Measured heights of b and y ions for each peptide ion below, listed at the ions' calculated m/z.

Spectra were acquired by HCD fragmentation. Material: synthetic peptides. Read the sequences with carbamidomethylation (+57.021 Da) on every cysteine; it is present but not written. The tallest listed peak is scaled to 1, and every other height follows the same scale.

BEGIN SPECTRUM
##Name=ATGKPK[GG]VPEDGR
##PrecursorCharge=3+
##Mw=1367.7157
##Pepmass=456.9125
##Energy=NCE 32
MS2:
MZ 173.092 INT 0.13 b2+
MZ 175.119 INT 0.07 y1+
MZ 228.134 INT 0.04 b5++
MZ 232.140 INT 0.39 y2+
MZ 287.135 INT 0.28 y5++
MZ 347.167 INT 0.15 y3+
MZ 476.210 INT 0.15 y4+
MZ 506.265 INT 0.65 y8++
MZ 570.312 INT 0.05 y9++
MZ 573.263 INT 1.00 y5+
MZ 598.823 INT 0.17 y10++
MZ 649.347 INT 0.12 y11++
MZ 672.331 INT 0.14 y6+
MZ 697.399 INT 0.05 b6+
MZ 796.468 INT 0.07 b7+
MZ 914.469 INT 0.04 y7+
MZ 1011.522 INT 0.26 y8+
END SPECTRUM

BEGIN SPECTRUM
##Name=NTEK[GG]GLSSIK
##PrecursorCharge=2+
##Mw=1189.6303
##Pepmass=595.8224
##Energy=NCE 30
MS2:
MZ 147.113 INT 0.33 y1+
MZ 216.098 INT 0.34 b2+
MZ 260.197 INT 0.08 y2+
MZ 345.140 INT 0.06 b3+
MZ 347.229 INT 0.14 y3+
MZ 423.756 INT 0.06 y7++
MZ 434.261 INT 0.30 y4+
MZ 488.277 INT 0.17 y8++
MZ 538.801 INT 1.00 y9++
MZ 547.345 INT 0.06 y5+
MZ 604.366 INT 0.82 y6+
MZ 757.384 INT 0.04 b6+
MZ 846.504 INT 0.54 y7+
MZ 975.547 INT 0.60 y8+
MZ 1076.595 INT 0.09 y9+
END SPECTRUM

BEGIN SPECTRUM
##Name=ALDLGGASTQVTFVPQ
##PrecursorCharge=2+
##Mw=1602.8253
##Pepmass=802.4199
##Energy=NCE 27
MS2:
MZ 147.076 INT 0.08 y1+
MZ 244.129 INT 1.00 y2+
MZ 300.155 INT 0.02 b3+
MZ 343.198 INT 0.06 y3+
MZ 598.320 INT 0.03 b7+
MZ 914.458 INT 0.02 b10+
MZ 1013.526 INT 0.04 b11+
MZ 1114.574 INT 0.02 b12+
MZ 1261.642 INT 0.02 b13+
MZ 1360.711 INT 0.06 b14+
END SPECTRUM

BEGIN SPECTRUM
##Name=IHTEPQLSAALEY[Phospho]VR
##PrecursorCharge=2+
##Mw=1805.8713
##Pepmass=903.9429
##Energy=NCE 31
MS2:
MZ 175.119 INT 0.20 y1+
MZ 251.150 INT 0.73 b2+
MZ 352.198 INT 0.23 b3+
MZ 481.241 INT 0.32 b4+
MZ 517.217 INT 0.05 y3+
MZ 663.826 INT 0.20 y11++
MZ 830.381 INT 0.07 y6+
MZ 847.401 INT 0.32 y14++
MZ 901.418 INT 0.06 y7+
MZ 988.450 INT 0.20 y8+
MZ 1101.534 INT 0.17 y9+
MZ 1326.645 INT 1.00 y11+
MZ 1455.688 INT 0.06 y12+
MZ 1556.736 INT 0.35 y13+
END SPECTRUM

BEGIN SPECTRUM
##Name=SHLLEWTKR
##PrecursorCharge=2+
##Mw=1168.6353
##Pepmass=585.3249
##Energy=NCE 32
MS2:
MZ 175.119 INT 0.20 y1+
MZ 225.098 INT 1.00 b2+
MZ 303.214 INT 0.03 y2+
MZ 338.182 INT 0.44 b3+
MZ 404.262 INT 0.04 y3+
MZ 451.266 INT 0.05 b4+
MZ 473.279 INT 0.02 y7++
MZ 541.809 INT 0.14 y8++
MZ 580.309 INT 0.05 b5+
MZ 590.341 INT 0.17 y4+
MZ 719.383 INT 0.26 y5+
MZ 832.468 INT 0.56 y6+
MZ 945.552 INT 0.66 y7+
MZ 995.531 INT 0.01 b8+
END SPECTRUM

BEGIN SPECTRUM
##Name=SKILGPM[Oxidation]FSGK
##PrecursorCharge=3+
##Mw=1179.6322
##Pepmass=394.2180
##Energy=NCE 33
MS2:
MZ 147.113 INT 0.41 y1+
MZ 204.134 INT 0.66 y2+
MZ 216.134 INT 0.66 b2+
MZ 291.166 INT 0.95 y3+
MZ 293.139 INT 0.03 y5++
MZ 298.692 INT 0.05 b6++
MZ 329.218 INT 0.40 b3+
MZ 341.665 INT 0.63 y6++
MZ 370.176 INT 0.15 y7++
MZ 426.718 INT 0.03 y8++
MZ 438.235 INT 1.00 y4+
MZ 442.302 INT 0.12 b4+
MZ 499.324 INT 0.81 b5+
MZ 585.270 INT 0.42 y5+
MZ 596.377 INT 0.03 b6+
MZ 682.323 INT 0.12 y6+
MZ 739.344 INT 0.22 y7+
MZ 743.412 INT 0.04 b7+
MZ 852.428 INT 0.06 y8+
END SPECTRUM

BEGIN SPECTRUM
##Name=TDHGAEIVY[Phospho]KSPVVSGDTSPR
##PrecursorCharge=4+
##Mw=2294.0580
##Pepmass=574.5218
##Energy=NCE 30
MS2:
MZ 175.119 INT 0.03 y1+
MZ 217.082 INT 0.03 b2+
MZ 272.172 INT 0.09 y2+
MZ 354.141 INT 0.05 b3+
MZ 359.204 INT 0.16 y3+
MZ 360.170 INT 0.12 y7++
MZ 362.667 INT 0.04 b7++
MZ 409.704 INT 0.04 y8++
MZ 411.162 INT 0.04 b4+
MZ 412.201 INT 0.04 b8++
MZ 460.251 INT 0.45 y4+
MZ 482.199 INT 0.05 b5+
MZ 575.278 INT 0.40 y5+
MZ 597.763 INT 0.03 b10++
MZ 611.242 INT 0.36 b6+
MZ 632.300 INT 0.65 y6+
MZ 641.279 INT 0.15 b11++
MZ 689.806 INT 0.13 b12++
MZ 719.332 INT 1.00 y7+
MZ 724.326 INT 0.42 b7+
MZ 736.843 INT 0.11 y13++
MZ 739.340 INT 0.48 b13++
MZ 786.377 INT 0.07 y14++
MZ 788.874 INT 0.06 b14++
MZ 818.400 INT 0.19 y8+
MZ 823.394 INT 0.18 b8+
MZ 1014.521 INT 0.04 y10+
MZ 1066.424 INT 0.11 b9+
MZ 1101.553 INT 0.04 y11+
MZ 1194.519 INT 0.03 b10+
MZ 1281.551 INT 0.02 b11+
END SPECTRUM

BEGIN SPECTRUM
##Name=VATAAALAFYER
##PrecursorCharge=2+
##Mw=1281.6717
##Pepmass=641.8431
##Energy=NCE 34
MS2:
MZ 171.113 INT 0.48 b2+
MZ 175.119 INT 0.27 y1+
MZ 272.160 INT 0.26 b3+
MZ 304.162 INT 0.06 y2+
MZ 343.198 INT 0.09 b4+
MZ 399.711 INT 0.01 y6++
MZ 414.235 INT 0.08 b5+
MZ 467.225 INT 0.12 y3+
MZ 485.272 INT 0.07 b6+
MZ 598.356 INT 0.02 b7+
MZ 614.293 INT 0.47 y4+
MZ 685.330 INT 0.99 y5+
MZ 798.414 INT 0.76 y6+
MZ 869.452 INT 1.00 y7+
MZ 940.489 INT 0.98 y8+
MZ 1011.526 INT 0.48 y9+
MZ 1112.573 INT 0.41 y10+
MZ 1183.611 INT 0.12 y11+
END SPECTRUM

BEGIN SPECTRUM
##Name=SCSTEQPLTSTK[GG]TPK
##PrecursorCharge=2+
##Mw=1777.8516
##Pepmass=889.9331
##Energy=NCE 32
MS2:
MZ 147.113 INT 0.03 y1+
MZ 244.166 INT 0.12 y2+
MZ 248.070 INT 0.23 b2+
MZ 335.102 INT 0.08 b3+
MZ 345.213 INT 0.08 y3+
MZ 436.150 INT 0.03 b4+
MZ 543.811 INT 0.02 y9++
MZ 565.192 INT 0.08 b5+
MZ 587.351 INT 0.05 y4+
MZ 688.399 INT 0.05 y5+
MZ 693.251 INT 0.05 b6+
MZ 775.431 INT 0.15 y6+
MZ 876.479 INT 0.14 y7+
MZ 989.563 INT 0.07 y8+
MZ 1086.615 INT 1.00 y9+
MZ 1214.674 INT 0.08 y10+
MZ 1343.717 INT 0.06 y11+
MZ 1444.764 INT 0.03 y12+
MZ 1531.796 INT 0.03 y13+
END SPECTRUM

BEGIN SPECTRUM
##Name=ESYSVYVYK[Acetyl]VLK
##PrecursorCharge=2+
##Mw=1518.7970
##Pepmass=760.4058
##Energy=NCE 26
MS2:
MZ 147.113 INT 0.05 y1+
MZ 217.082 INT 0.05 b2+
MZ 260.197 INT 0.04 y2+
MZ 359.265 INT 0.05 y3+
MZ 380.145 INT 0.03 b3+
MZ 467.177 INT 0.04 b4+
MZ 477.787 INT 0.01 y7++
MZ 529.371 INT 0.07 y4+
MZ 566.246 INT 0.02 b5+
MZ 652.368 INT 0.02 y10++
MZ 692.434 INT 0.25 y5+
MZ 729.309 INT 0.01 b6+
MZ 791.503 INT 0.27 y6+
MZ 954.566 INT 1.00 y7+
MZ 1053.634 INT 0.20 y8+
MZ 1140.666 INT 0.25 y9+
MZ 1303.730 INT 0.06 y10+
END SPECTRUM

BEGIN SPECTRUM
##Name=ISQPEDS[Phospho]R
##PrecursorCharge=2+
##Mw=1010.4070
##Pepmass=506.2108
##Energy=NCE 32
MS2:
MZ 175.119 INT 0.09 y1+
MZ 201.123 INT 0.15 b2+
MZ 329.182 INT 0.04 b3+
MZ 342.117 INT 0.20 y2+
MZ 457.144 INT 0.05 y3+
MZ 683.240 INT 1.00 y5+
MZ 898.330 INT 0.25 y7+
END SPECTRUM